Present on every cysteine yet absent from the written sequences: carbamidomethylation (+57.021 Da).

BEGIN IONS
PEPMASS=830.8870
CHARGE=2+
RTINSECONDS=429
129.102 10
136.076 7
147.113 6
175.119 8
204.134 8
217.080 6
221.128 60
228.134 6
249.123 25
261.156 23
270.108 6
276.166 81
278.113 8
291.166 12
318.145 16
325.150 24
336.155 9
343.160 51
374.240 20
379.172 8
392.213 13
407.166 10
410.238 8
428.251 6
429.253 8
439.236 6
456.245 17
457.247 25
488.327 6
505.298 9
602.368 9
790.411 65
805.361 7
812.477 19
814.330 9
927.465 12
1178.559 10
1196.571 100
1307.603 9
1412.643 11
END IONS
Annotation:
  147.113 y1 +K
  204.134 y2 +G
  291.166 y3 +S
  392.213 y4 +T
  505.298 y5 +L
  790.411 y8 +PGM
  927.465 y9 +H
  1196.571 y12 +PGD
  1412.643 y14 +SE
  249.123 b2 +TF
  336.155 b3 +S
  129.102 y1-H2O
  1178.559 y12-H2O
  1307.603 y13-H2O
  318.145 b3-H2O
  221.128 a2
  217.080 int(SE)
  270.108 int(PGD)
  407.166 int(PGDH)
ID: TFSEPGDHPGMLTSGK
Conf.: near certain, 99%
Also possible: none in contention
Measured neutral mass: 1659.759 Da | Order taken from the database: T1-F2, P5-D7, P9-M11

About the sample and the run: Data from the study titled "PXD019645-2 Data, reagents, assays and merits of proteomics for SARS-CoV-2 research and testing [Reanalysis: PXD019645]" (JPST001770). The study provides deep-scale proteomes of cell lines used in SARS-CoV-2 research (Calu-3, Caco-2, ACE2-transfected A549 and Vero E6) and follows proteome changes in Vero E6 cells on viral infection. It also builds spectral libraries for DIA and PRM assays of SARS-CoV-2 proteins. Cleavage enzyme: trypsin. MS/MS acquired on Orbitrap Fusion Lumos.